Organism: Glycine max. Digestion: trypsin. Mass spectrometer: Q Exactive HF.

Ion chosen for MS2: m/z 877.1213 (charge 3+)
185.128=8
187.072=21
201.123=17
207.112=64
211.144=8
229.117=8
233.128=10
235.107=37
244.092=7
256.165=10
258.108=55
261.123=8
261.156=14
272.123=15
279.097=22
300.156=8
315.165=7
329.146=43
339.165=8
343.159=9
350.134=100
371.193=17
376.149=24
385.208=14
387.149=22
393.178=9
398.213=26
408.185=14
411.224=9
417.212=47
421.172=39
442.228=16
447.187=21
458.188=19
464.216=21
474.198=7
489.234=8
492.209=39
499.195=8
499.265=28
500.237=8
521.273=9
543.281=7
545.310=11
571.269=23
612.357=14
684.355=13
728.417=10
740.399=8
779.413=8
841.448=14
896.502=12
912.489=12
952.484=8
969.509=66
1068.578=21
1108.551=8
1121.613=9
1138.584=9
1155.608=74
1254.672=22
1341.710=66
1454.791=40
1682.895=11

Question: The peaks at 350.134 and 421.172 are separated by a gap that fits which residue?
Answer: Between the peaks lies a gap of 71.038, matching alanine (A), for which the residue mass is 71.037.

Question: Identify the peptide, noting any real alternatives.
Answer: AYDAAIADGVDILSVSVGATQLTHNK
Match confidence: 99%
Close rivals: none in contention

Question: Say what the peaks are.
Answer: b3 at 350.134 | y11 at 1155.608 | y9 at 969.509 | y13 at 1341.710 | a2 at 207.112 | internal DAA at 258.108 | y14 at 1454.791 | b5 at 492.209 | b4 at 421.172 | b2 at 235.107 | y4 at 499.265 | y3 at 398.213 | internal YD at 279.097 | internal DGVD at 387.149 | y12 at 1254.672 | y10 at 1068.578 | a5 at 464.216 | internal DA at 187.072 | internal LS at 201.123 | internal DAAI at 371.193 | internal DGV at 272.123 | y2 at 261.156 | internal GVDI at 385.208 | y7 at 841.448 | y8 at 912.489 | y16 at 1682.895 | internal AAI at 256.165 | y11-NH3 at 1138.584 | a4 at 393.178 | internal ADGV at 343.159 | y6 at 740.399 | internal DI at 229.117 | internal AI at 185.128 | y9-NH3 at 952.484 | internal IAD at 300.156 | internal ADG at 244.092 | internal SVGA at 315.165 | b5-H2O at 474.198

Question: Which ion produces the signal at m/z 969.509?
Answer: That peak, m/z 969.509, is y9: the last 9 residues (GATQLTHNK), charge 1+.

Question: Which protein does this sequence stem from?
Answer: Cucumisin (LOC100793805, K7M592), residues 251 to 276.

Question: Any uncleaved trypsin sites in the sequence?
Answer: No missed sites.